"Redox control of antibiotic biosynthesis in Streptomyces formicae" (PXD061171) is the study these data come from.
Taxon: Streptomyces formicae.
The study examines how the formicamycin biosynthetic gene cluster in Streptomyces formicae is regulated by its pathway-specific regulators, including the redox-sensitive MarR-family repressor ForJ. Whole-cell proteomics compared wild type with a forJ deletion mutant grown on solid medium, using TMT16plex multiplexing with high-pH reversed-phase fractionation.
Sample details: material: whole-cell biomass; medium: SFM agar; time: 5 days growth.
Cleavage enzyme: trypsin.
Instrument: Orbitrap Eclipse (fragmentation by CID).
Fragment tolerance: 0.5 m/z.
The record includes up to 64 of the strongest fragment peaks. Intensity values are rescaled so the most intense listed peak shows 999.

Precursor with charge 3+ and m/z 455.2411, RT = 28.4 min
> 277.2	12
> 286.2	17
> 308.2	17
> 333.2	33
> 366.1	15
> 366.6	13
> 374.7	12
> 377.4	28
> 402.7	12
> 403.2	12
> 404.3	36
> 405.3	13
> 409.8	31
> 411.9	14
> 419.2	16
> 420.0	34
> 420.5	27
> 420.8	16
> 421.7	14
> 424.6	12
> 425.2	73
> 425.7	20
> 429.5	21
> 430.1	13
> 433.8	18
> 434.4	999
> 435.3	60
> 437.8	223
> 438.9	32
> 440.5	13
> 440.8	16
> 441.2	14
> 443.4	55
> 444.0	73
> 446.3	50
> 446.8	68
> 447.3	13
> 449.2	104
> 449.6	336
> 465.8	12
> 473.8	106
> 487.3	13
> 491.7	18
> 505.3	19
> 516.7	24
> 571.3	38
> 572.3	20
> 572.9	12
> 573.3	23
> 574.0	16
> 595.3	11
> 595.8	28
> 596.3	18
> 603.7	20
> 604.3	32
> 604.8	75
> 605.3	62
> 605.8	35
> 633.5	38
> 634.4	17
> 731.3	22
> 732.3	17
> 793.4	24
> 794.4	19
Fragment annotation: 333.2 -> y3, 434.4 -> y4, 571.3 -> y5, 731.3 -> y6, 404.3 -> b1, 633.5 -> b3, 793.4 -> b4, 449.6 -> precursor-18(3+), 405.3 -> b1 isotope, 435.3 -> y4 isotope, 634.4 -> b3 isotope
Peptide: (+304.21)-VTQC(+57.02)HTGTR (confidence 99%)
Modified residues: a TMTpro tag on the N-terminus and carbamidomethylation on C4
Intensity explained: 49%
Cleavages seen: 5 of 8
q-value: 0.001
Taxon: Streptomyces formicae
Precursor neutral mass: 1362.701 Da
Peptide ends: one end was not made by the enzyme
Order taken from the database: T2-Q3, G7-R9